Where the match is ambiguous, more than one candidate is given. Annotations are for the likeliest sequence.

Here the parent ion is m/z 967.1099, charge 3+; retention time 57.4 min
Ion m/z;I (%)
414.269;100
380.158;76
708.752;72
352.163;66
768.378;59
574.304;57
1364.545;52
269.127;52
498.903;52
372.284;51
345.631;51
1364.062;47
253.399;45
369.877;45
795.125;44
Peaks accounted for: 414.27 y4+, 380.16 b5-NH3+, 768.38 y7+, 574.30 y5+, 269.13 b3+
Candidate: GPNGASAGVAAQHSQC(cam)FAAWYGHC(cam)PGLK, 60%; other, 40%

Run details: Organism of origin: Mus musculus. Recorded for this sample: strain: 3T3-L1; material: differentiating adipocyte cells; extract: acetyl-lysine peptide immunoaffinity enrichment. Digestion protease: trypsin. Mass spectrometer: Q Exactive HF.